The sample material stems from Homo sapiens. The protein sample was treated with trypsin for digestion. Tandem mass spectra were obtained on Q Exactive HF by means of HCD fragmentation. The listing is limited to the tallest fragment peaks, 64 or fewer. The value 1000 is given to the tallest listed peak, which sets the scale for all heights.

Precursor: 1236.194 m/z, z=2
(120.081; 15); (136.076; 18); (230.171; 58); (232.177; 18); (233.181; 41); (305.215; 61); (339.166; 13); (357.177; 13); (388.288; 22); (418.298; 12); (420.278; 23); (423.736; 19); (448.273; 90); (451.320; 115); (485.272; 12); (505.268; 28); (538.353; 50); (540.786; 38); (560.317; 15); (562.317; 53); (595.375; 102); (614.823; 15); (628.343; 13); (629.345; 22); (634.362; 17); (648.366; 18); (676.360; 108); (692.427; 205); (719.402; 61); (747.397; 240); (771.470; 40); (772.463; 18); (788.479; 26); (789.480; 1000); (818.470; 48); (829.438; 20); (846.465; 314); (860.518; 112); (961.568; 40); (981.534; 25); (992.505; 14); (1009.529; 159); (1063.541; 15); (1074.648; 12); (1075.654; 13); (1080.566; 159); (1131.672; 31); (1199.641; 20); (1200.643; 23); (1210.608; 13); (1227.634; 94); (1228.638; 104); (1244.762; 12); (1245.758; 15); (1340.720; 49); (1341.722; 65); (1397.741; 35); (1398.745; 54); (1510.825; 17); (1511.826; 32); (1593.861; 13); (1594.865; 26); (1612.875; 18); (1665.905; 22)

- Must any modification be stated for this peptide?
  The answer is yes: a TMTpro tag on the N-terminus, methylation on E1 and a TMTpro tag on K18.

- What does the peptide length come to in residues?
  18 residues in total.

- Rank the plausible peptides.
  (tmtpro)-E(me)NNAVYAFLGLTAPPGSK(tmtpro)
Match confidence: fairly high

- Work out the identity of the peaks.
  y5 789.480
b5 846.465
b4 747.397
y4 692.427
b7 1080.566
b6 1009.529
y1 451.320
y6 860.518
b3 676.360
b8 M+1 1228.638
y3 595.375
b8 1227.634
b1 448.273
b9 M+1 1341.722
a4 719.402
intact tag 305.215
b10 M+1 1398.745
b2 562.317
y2 538.353
b9 1340.720
a5 818.470
y5-H2O 771.470
y7 961.568
b10 1397.741
y9 1131.672
a6 981.534
a8 M+1 1200.643
a1 420.278
a8 1199.641
b5-NH3 829.438
imm(Y) 136.076
a3 648.366
b11 1510.825
b7-NH3 1063.541
y10 M+1 1245.758
imm(F) 120.081
b6-NH3 992.505
internal PPGS 339.166
y8 M+1 1075.654
b12-H2O 1593.861
b8-NH3 1210.608
y8 1074.648
y10 1244.762